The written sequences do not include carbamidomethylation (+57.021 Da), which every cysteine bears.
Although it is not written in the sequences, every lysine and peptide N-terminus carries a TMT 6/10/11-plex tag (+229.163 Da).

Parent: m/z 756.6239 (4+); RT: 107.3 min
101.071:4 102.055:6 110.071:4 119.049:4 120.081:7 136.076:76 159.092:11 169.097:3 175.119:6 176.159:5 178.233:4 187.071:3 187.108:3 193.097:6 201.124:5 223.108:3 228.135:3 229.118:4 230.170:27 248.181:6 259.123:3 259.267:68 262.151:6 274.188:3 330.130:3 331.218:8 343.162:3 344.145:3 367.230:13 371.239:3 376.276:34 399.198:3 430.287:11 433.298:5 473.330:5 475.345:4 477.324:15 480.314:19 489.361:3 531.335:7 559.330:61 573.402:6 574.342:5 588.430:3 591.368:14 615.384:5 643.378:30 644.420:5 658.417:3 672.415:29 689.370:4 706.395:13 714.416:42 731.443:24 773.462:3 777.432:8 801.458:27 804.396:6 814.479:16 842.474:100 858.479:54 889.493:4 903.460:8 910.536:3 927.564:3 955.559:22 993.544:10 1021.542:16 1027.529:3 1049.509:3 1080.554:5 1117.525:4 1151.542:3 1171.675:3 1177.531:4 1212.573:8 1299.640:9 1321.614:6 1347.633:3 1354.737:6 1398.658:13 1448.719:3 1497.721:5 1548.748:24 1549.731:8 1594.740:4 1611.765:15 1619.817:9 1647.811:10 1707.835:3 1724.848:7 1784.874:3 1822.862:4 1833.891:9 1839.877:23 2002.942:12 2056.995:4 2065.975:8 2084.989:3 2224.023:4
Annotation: -
Leading candidate: unknown

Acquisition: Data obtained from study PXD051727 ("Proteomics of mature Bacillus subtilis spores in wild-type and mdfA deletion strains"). Sample source (organism): Bacillus subtilis PY79. Conditions of this sample: strain: PY79; material: mature spores; extract: high pH reversed-phase peptide fraction; fraction: 4. The protease used was trypsin. Spectra were acquired on Orbitrap Fusion.